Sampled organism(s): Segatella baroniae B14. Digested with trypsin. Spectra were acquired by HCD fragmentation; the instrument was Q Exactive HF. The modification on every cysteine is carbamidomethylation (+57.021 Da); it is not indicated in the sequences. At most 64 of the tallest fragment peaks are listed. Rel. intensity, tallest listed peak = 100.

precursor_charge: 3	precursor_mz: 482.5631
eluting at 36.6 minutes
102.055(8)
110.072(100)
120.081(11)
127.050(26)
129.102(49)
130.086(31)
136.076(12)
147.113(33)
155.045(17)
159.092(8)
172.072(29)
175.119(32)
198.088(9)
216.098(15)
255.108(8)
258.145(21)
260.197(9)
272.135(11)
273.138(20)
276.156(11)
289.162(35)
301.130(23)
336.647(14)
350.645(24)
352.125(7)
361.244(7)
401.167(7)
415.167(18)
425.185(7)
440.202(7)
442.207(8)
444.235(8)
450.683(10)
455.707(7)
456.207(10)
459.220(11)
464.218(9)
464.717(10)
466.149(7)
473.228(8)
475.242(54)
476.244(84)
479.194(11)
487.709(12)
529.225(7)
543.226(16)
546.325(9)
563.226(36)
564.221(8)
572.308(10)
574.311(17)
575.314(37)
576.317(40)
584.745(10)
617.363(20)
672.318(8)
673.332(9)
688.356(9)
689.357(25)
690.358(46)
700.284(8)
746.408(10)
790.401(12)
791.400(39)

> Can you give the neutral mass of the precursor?
The neutral mass is 1444.667 Da, from (m/z − 1.00728) × 3.

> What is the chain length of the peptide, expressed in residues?
Residues: 12.

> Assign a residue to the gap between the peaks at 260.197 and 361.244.
A residue mass of 101.048, that of threonine (T), matches the observed gap of 101.047.

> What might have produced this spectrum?
HYFDHEAGQTLK 99%

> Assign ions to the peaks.
110.072 is imm H, 129.102 is y1-H2O+, 563.226 is b4+, 147.113 is y1+, 130.086 is y1-NH3+, 350.645 is b5++, 301.130 is b2+, 617.363 is y6+, 273.138 is a2+, 415.167 is b6++, 543.226 is b9++, 136.076 is imm Y, 120.081 is imm F, 479.194 is b8++, 450.683 is b7++, 584.745 is b10-H2O++, 746.408 is y7+, 546.325 is y5+, 260.197 is y2+, 102.055 is imm E, 700.284 is b5+, 361.244 is y3+

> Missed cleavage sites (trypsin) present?
It has none.

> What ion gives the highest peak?
At m/z 110.072: imm H, corresponding to the immonium ion of histidine.

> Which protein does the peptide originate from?
Uncharacterized protein (PBR_0373, D8DY24), residues 162 to 173.